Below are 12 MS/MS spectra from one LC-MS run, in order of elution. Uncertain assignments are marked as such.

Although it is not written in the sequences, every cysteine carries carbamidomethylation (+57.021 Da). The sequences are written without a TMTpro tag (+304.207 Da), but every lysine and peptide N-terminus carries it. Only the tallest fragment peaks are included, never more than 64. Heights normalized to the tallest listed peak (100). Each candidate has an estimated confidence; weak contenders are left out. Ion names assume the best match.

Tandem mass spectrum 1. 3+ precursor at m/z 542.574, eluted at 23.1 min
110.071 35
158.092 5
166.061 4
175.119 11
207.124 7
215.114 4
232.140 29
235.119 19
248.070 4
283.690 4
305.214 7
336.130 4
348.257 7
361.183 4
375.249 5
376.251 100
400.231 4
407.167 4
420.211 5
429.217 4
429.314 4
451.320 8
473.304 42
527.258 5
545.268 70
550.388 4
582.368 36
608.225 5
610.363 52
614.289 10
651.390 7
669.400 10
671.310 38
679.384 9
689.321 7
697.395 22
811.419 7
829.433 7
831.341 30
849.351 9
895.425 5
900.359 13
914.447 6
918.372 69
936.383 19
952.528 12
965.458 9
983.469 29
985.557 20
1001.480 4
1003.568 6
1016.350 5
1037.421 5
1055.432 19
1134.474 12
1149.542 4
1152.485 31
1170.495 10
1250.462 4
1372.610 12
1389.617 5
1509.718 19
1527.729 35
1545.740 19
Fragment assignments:
  110.071 H immonium
  158.092 y1-NH3
  175.119 y1
  207.124 int(PH-CO)
  215.114 y2-NH3
  232.140 y2
  235.119 int(PH)
  248.070 int(SC)
  305.214 cleaved tag
  348.257 a1
  361.183 y3
  376.251 b1
  420.211 b5-H2O 2+
  429.217 b5 2+
  473.304 b2
  527.258 y5-H2O
  545.268 y5
  582.368 a3
  610.363 b3
  614.289 y6-H3PO4
  669.400 a4
  671.310 y7-H3PO4
  679.384 b4-H2O
  697.395 b4
  831.341 y8-H3PO4
  914.447 b6
  918.372 y9-H3PO4
  983.469 b7-H3PO4
  1016.350 y9
  1055.432 y10-H3PO4
  1152.485 y11-H3PO4
  1250.462 y11
Best candidate: APHSCGS(ph)PSEGR, high, 95%

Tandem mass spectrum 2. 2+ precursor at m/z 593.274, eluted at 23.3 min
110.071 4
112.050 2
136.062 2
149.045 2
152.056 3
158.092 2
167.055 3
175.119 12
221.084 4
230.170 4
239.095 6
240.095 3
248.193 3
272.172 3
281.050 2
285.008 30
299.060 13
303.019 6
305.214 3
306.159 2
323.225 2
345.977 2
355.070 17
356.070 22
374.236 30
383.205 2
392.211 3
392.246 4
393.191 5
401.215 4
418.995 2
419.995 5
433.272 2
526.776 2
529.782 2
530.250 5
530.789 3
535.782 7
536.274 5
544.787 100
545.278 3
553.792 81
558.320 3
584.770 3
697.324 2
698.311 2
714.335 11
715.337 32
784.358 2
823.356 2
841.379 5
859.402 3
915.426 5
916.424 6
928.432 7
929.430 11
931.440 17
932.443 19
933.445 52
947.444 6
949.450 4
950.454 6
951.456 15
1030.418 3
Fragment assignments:
  110.071 H immonium
  158.092 y1-NH3
  175.119 y1
  305.214 cleaved tag
  306.159 y2
  393.191 y3
  530.250 y4
  558.320 b3-H3PO4
  714.335 y6
Best candidate: S(ph)PSHSMR, moderate, 80%; SPS(ph)HSMR, very low, 10%
Localization is not certain.

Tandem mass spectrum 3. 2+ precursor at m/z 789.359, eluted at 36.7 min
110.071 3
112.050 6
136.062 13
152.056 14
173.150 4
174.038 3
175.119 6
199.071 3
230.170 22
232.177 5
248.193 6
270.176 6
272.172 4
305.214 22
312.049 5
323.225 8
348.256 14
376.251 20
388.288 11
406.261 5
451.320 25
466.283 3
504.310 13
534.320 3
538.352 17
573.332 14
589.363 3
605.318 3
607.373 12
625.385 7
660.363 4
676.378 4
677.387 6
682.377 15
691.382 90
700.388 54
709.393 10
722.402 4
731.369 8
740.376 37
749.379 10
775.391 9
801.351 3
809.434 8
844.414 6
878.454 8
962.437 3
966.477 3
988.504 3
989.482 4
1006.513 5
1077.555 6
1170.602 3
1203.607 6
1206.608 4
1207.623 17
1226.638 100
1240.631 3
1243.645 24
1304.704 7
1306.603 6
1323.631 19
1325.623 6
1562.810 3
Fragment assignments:
  305.214 cleaved tag
  348.256 a1
  376.251 b1
  451.320 y1
  504.310 b2
  538.352 y2
  573.332 b3-H3PO4
  607.373 y3-H3PO4
  660.363 b4-H3PO4
  722.402 y4-H3PO4
  740.376 p-H3PO4 2+
  775.391 b5-H3PO4
  809.434 y5-H3PO4
Best candidate: AQS(ph)SDS(ph)SK, high, 95%

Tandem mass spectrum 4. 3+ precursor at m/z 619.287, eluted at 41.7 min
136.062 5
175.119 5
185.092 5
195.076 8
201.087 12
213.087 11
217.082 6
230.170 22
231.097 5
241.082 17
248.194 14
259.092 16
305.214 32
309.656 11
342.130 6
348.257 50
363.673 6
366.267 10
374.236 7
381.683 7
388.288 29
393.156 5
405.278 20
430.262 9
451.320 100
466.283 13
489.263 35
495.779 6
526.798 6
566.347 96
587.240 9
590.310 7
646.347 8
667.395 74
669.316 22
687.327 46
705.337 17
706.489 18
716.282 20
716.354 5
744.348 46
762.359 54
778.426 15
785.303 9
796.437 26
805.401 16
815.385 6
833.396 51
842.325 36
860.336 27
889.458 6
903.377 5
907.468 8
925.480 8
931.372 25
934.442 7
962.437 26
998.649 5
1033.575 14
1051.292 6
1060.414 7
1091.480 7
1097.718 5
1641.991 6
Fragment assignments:
  201.087 int(AE)
  213.087 int(ET-H2O)
  217.082 int(ES)
  231.097 int(ET)
  241.082 int(EE-H2O)
  259.092 int(EE)
  305.214 cleaved tag
  451.320 y1
  489.263 b2-H3PO4
  566.347 y2
  587.240 b2
  667.395 y3
  705.337 b4-H3PO4
  716.282 b3
  762.359 b5-H3PO4
  778.426 y4-H2O
  785.303 b4-H2O
  796.437 y4
  833.396 b6-H3PO4
  842.325 b5-H2O
  860.336 b5
  903.377 a6
  907.468 y5-H2O
  925.480 y5
  931.372 b6
  962.437 b7-H3PO4
  1060.414 b7
  1091.480 b8-H3PO4
Best candidate: S(ph)DESGAEETDK, very high, 99%

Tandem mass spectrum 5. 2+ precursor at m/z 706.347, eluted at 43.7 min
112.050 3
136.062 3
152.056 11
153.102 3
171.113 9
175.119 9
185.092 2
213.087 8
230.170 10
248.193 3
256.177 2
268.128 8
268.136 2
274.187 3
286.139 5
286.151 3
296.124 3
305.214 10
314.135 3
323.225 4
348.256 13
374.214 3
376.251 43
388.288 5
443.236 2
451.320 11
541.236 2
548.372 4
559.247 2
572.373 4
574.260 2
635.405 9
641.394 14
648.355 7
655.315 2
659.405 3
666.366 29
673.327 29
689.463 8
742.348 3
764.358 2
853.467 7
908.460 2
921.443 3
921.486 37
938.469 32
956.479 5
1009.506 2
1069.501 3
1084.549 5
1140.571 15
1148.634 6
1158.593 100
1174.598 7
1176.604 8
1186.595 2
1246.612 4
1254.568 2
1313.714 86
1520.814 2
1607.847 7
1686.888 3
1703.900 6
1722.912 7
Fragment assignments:
  175.119 y1
  286.151 y2-NH3
  305.214 cleaved tag
  348.256 a1
  374.214 y3
  376.251 b1
  443.236 y4-H2O
  559.247 y5-NH3
  572.373 b3
  641.394 b4-H3PO4
  655.315 y6-H2O
  673.327 y6
  742.348 y7-H3PO4
  853.467 b6-H3PO4
  938.469 y9-H3PO4
Best candidate: APVS(ph)PDSAQR, very high, 99%

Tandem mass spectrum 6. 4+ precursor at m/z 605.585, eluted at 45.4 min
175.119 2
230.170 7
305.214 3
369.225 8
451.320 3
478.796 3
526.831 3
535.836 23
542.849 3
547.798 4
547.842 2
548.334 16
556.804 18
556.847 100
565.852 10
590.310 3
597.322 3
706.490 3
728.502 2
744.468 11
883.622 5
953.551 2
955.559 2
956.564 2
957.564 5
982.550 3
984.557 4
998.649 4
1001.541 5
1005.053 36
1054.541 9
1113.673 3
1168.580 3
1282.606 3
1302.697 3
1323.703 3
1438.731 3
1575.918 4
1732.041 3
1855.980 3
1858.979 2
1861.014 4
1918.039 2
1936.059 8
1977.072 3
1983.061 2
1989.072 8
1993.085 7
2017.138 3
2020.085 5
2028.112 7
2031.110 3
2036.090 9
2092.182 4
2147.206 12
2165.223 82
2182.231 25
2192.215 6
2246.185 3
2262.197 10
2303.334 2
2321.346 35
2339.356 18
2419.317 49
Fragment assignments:
  305.214 cleaved tag
  451.320 y1
  548.334 y4-H2O 2+
  590.310 b3-H3PO4
  883.622 y2
  998.649 y3
  1113.673 y4
  1323.703 b7-H3PO4
  1438.731 b8-H3PO4
  1732.041 y7
  2419.317 p
Best candidate: S(ph)ESGKEDDKK, low, 55%; SES(ph)GKEDDKK, very low, 35%
Localization is not certain.

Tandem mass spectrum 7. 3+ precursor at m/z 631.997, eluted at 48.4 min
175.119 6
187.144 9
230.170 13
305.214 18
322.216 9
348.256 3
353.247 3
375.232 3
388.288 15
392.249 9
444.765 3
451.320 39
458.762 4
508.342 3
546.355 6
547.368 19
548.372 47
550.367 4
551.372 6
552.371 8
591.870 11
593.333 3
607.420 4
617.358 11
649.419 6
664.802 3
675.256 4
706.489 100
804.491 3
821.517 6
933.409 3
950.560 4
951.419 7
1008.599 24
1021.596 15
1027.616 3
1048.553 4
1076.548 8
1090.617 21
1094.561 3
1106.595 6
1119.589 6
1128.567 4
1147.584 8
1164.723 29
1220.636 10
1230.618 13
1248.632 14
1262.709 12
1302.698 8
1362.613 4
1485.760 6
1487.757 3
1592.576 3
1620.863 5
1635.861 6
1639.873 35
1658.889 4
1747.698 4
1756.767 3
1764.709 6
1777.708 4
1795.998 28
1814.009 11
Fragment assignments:
  305.214 cleaved tag
  322.216 b3-H3PO4 2+
  451.320 y1
  458.762 b6-H3PO4 2+
  548.372 y2
  649.419 y3
  664.802 b9-H2O 2+
  1076.548 b7-H3PO4
  1147.584 b8-H3PO4
  1248.632 b9-H3PO4
Best candidate: RIS(ph)GSECATPK, moderate, 75%; RISGS(ph)ECATPK, very low, 20%
Localization is not certain.

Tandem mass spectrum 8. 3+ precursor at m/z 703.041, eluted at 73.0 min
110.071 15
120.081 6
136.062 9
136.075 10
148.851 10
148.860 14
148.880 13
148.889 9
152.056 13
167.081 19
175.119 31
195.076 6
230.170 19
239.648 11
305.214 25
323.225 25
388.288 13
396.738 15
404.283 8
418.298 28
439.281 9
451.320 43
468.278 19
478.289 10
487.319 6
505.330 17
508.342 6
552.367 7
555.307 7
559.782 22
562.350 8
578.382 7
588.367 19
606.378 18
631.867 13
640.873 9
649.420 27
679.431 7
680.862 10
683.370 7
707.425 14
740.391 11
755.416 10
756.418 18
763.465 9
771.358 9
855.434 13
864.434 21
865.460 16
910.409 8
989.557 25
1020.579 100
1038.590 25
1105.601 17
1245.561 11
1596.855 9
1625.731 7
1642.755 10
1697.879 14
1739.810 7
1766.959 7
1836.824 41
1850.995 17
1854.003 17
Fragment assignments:
  136.075 Y immonium
  305.214 cleaved tag
  396.738 b4-H3PO4 2+
  404.283 b1
  451.320 y1
  552.367 y2
  559.782 b6 2+
  649.420 y3
  680.862 b9-H3PO4 2+
  763.465 y4
  989.557 y6
  1020.579 b6-H3PO4
Best candidate: VRYS(ph)LDPENPTK, very high, 99%

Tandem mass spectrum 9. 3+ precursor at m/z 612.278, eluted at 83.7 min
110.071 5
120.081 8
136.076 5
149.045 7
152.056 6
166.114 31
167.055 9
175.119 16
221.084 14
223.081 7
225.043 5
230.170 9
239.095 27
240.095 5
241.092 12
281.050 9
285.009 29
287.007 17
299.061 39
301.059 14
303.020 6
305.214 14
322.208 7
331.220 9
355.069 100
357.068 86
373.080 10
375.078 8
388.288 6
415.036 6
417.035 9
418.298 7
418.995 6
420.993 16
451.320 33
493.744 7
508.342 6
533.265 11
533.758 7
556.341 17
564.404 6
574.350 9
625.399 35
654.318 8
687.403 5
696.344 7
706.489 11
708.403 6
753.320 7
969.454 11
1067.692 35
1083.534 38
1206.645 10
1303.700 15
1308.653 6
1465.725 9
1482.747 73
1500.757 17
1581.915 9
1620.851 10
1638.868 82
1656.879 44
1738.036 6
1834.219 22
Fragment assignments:
  166.114 y2 2+
  175.119 y1
  305.214 cleaved tag
  331.220 y2
  493.744 y7 2+
  533.265 y8-H2O 2+
  533.758 y8-NH3 2+
  654.318 b3-H3PO4
  969.454 y7-NH3
  1083.534 y8
Best candidate: S(ph)LS(ph)PPWEQDRR, high, 90%

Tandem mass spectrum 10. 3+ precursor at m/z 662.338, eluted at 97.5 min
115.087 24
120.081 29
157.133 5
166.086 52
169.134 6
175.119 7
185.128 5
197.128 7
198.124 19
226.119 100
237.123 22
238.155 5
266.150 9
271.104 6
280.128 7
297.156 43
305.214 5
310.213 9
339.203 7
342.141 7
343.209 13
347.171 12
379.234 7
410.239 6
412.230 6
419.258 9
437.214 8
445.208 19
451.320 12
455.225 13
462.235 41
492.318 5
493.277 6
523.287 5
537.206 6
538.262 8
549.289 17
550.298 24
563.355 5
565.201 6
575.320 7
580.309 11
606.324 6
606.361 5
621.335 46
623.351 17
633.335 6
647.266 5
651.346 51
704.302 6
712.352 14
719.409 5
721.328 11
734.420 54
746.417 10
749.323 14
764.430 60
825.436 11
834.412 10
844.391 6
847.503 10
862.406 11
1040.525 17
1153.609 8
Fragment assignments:
  175.119 y1
  305.214 cleaved tag
  343.209 y3
  412.230 y4-H3PO4
  419.258 b1
  549.289 y5-H3PO4
  550.298 b2
  621.335 b3
  647.266 y5
  712.352 y6-H3PO4
  734.420 b4
  825.436 y7-H3PO4
  847.503 b5
  1040.525 y9-H3PO4
  1153.609 y10-H3PO4
Best candidate: NMALLSQLYHS(ph)PAR, very high, 99%

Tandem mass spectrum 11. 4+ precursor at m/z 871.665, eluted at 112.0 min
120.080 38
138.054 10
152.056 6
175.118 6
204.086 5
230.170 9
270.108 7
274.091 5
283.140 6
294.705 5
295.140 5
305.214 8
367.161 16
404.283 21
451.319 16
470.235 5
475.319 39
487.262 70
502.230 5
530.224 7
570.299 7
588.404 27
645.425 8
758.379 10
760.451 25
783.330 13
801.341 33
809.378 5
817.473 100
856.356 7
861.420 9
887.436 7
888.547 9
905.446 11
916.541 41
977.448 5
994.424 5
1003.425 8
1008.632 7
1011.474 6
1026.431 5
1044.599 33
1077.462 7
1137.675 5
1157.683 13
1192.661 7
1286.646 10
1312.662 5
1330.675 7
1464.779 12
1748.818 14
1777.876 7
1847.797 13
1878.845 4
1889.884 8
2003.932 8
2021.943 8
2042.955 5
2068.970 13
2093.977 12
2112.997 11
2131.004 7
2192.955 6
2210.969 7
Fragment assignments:
  120.080 F immonium
  175.118 y1
  270.108 int(PGD)
  305.214 cleaved tag
  367.161 int(PPGD)
  404.283 b1
  470.235 y5-NH3
  475.319 b2
  487.262 y5
  530.224 int(PPGDY)
  570.299 y6-H3PO4
  588.404 b3
  645.425 b4
  758.379 y8-H3PO4
  760.451 b5
  817.473 b6
  856.356 y8
  888.547 a7
  905.446 y9-H3PO4
  916.541 b7
  1003.425 y9
  1044.599 b8
  1157.683 b9
  1330.675 y14-H3PO4
Best candidate: VALGDGVQLPPGDYSTT(ph)PGGTLFSTT(ph)PGGTR, low, 50%; VALGDGVQLPPGDYS(ph)TTPGGTLFSTT(ph)PGGTR, very low, 15%; VALGDGVQLPPGDY(ph)STTPGGTLFSTT(ph)PGGTR, very low, 10%; VALGDGVQLPPGDYST(ph)TPGGTLFSTT(ph)PGGTR, very low, 10%
Localization is not certain.

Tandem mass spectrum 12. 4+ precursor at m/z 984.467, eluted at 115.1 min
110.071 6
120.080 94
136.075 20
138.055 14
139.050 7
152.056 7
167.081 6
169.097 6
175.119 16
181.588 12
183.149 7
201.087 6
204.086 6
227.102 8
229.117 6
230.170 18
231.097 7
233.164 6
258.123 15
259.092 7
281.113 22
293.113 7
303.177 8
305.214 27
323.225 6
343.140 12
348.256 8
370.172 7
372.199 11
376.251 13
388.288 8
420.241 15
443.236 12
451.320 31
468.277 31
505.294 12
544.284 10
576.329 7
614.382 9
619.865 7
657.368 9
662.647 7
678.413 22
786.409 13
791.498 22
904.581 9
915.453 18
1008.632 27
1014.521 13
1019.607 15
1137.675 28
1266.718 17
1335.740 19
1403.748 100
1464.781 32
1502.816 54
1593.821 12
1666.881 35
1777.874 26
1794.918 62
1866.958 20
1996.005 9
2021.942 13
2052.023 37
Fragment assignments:
  136.075 Y immonium
  175.119 y1
  303.177 y2
  305.214 cleaved tag
  372.199 y3-H3PO4
  420.241 b1
  443.236 y4-H3PO4
  544.284 y5-H3PO4
  657.368 y6-H3PO4
  786.409 y7-H3PO4
  915.453 y8-H3PO4
  1014.521 y9-H3PO4
  1403.748 b9
  1502.816 b10
  1794.918 b12
  2052.023 b15
Best candidate: DYRPIPELDVYEAEGLALDDEDVEELTAS(ph)QR, high, 90%

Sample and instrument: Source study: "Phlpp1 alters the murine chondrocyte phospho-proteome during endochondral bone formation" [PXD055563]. organism=Mus musculus. Conditions of this sample: material: chondrocytes; extract: phosphopeptide enriched (Fe-NTA); fraction: 10. The digesting enzyme was trypsin. Measurements were performed with Orbitrap Fusion Lumos as the instrument.